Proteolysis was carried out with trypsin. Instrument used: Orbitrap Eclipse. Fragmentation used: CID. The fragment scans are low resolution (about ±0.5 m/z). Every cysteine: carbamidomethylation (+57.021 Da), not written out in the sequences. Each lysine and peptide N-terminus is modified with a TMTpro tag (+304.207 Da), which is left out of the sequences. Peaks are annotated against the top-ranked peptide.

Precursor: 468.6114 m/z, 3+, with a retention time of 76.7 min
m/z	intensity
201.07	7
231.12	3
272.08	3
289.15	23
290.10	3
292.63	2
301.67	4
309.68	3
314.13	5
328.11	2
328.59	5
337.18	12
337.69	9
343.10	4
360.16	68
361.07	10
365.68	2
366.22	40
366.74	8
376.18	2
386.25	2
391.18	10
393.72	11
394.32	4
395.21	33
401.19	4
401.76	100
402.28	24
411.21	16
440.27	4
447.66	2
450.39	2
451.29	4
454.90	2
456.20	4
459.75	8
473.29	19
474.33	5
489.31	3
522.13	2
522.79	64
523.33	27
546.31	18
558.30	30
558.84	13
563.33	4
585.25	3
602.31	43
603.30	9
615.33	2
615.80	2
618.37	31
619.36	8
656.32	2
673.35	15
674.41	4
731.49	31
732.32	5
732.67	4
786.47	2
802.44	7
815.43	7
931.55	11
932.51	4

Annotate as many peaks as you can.
289.15 = y(2), 301.67 = y(5)^2+, 337.18 = y(6)^2+, 360.16 = y(3), 361.07 = y(3) isotope, 366.22 = b(4)^2+, 376.18 = b(1), 393.72 = y(7)^2+, 401.76 = b(5)^2+, 473.29 = y(4), 474.33 = y(4) isotope, 489.31 = b(2), 522.79 = b(7)^2+, 558.30 = b(8)^2+, 585.25 = y(5)-NH3, 602.31 = y(5), 603.30 = y(5) isotope, 618.37 = b(3), 619.36 = b(3) isotope, 656.32 = y(6)-NH3, 673.35 = y(6), 674.41 = y(6) isotope, 731.49 = b(4), 732.32 = b(4) isotope, 786.47 = y(7), 802.44 = b(5), 931.55 = b(6), 932.51 = b(6) isotope

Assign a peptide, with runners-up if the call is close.
ALEIAELANR (high)

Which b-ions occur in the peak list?
b1, b2, b3, b4, b5, b6, b7 and b8.

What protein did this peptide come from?
Adenosine deaminase (add, A0A291QEQ8), residues 170 to 179.